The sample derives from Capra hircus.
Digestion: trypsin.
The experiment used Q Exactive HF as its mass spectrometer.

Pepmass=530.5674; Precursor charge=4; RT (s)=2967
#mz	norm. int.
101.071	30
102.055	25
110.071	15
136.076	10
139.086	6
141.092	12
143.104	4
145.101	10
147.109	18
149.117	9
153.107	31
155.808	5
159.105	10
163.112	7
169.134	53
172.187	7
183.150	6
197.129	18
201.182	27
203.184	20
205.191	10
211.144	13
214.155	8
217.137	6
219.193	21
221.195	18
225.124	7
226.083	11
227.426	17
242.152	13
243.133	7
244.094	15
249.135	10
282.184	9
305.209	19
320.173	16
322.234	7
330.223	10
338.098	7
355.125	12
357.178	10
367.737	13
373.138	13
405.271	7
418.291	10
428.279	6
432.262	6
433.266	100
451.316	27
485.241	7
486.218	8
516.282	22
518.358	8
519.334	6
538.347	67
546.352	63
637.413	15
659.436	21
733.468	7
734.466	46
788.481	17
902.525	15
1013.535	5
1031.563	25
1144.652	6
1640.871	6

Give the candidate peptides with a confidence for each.
[+304.2054]-QILENELQIPVSK[+304.2054]
Estimated probability: 99%

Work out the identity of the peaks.
m/z 451.316: y1
m/z 538.347: y2
m/z 637.413: y3
m/z 734.466: y4
m/z 367.737: y4 2+
m/z 433.266: b1
m/z 546.352: b2
m/z 659.436: b3
m/z 788.481: b4
m/z 902.525: b5
m/z 1031.563: b6
m/z 1144.652: b7
m/z 405.271: a1
m/z 518.358: a2
m/z 486.218: internal LENE
m/z 101.071: imm. Q
m/z 102.055: imm. E
m/z 305.209: intact tag

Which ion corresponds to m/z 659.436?
m/z 659.436 = b3; the first 3 residues (QIL), charge 1+.

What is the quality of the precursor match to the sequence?
Referenced to the computed m/z of 530.5700, the error is -4.9 ppm.